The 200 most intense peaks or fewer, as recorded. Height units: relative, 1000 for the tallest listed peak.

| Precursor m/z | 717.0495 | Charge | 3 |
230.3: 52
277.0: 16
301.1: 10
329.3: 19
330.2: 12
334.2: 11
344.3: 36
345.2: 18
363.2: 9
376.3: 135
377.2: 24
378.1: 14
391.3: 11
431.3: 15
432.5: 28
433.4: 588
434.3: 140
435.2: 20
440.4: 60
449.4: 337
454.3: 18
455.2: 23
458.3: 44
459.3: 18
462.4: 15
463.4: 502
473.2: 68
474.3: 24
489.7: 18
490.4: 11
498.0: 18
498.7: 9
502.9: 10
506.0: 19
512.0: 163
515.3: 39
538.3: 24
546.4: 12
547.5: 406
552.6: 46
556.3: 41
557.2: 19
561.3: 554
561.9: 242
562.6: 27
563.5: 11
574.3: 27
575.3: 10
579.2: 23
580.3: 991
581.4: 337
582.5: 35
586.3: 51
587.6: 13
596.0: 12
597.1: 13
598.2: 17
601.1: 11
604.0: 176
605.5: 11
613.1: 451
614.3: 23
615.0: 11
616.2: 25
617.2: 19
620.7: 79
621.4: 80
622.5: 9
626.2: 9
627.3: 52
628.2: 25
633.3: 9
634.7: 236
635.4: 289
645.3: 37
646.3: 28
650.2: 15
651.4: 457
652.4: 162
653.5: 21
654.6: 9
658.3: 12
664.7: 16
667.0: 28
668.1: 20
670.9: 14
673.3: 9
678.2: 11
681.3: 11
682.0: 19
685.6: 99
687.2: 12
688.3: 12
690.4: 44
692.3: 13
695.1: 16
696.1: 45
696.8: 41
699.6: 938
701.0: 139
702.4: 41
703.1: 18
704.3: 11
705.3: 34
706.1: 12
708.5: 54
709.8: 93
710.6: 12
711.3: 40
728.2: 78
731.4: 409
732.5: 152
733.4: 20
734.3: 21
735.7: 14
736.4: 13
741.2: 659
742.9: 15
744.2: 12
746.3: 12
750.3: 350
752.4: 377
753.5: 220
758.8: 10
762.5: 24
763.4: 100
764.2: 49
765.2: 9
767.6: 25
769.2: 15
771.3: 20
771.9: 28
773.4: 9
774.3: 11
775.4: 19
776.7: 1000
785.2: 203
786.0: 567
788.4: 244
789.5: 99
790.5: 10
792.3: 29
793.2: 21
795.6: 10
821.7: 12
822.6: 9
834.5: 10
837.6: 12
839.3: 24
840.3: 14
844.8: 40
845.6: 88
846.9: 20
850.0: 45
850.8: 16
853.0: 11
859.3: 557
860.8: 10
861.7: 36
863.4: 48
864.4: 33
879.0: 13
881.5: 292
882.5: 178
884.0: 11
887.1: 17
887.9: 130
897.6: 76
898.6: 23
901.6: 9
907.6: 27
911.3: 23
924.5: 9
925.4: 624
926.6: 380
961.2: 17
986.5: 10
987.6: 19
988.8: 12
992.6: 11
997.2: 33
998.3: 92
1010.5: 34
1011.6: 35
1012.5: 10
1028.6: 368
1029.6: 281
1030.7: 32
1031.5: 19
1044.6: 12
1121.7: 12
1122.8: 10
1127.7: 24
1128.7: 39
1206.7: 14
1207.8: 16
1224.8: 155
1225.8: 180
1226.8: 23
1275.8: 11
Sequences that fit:
* (tmt)-VEGTDGHPVFETAFGK(tmt), 99%
Molecular formula: C92[13C]8H151N21[15N]2O29
Calculated monoisotopic mass: 2148.1257 Da
Error: +0.4 ppm
Explained intensity: 61%
Backbone bonds with an ion: 14 of 15
Protein: Beta-alanine synthase (PAPYR_7641, A0ABQ8UCJ0)
Residues: 215-230
Species: Paratrimastix pyriformis
Order taken from the database: V1-E2
Peaks accounted for: y1 at 376.3 | y2 at 433.4 | y3 at 580.3 | y4 at 651.4 | y5 at 752.4 | y6 at 881.5 | y7 at 1028.6 | y8 at 1127.7 | y9 at 1224.8 | y9²⁺ at 613.1 | y11²⁺ at 709.8 | y12²⁺ at 767.6 | b2 at 458.3 | b3 at 515.3 | b5 at 731.4 | b6 at 788.4 | b7 at 925.4 | b7²⁺ at 463.4 | b9²⁺ at 561.3 | b10²⁺ at 634.7 | b11²⁺ at 699.6 | b12²⁺ at 750.3 | b13²⁺ at 785.2 | b14²⁺ at 859.3 | b15²⁺ at 887.9 | y6-H2O at 863.4 | y7-H2O at 1010.5 | y9-H2O²⁺ at 604.0 | y11-H2O²⁺ at 701.0 | b8²⁺ or y12³⁺ at 512.0 | y1 13C at 377.2 | y2 13C at 434.3 | b2 13C at 459.3 | y3 13C at 581.4 | y4 13C at 652.4 | b5 13C at 732.5 | y5 13C at 753.5 | b6 13C at 789.5 | y6 13C at 882.5 | b7 13C at 926.6 | y7 13C at 1029.6

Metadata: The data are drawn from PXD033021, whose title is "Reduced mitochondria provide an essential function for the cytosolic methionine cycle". Sampled organism(s): Paratrimastix pyriformis. The proteins were cleaved with trypsin. Instrument: Orbitrap Fusion; fragmentation: CID. MS2 resolution: low (0.5 m/z tolerance).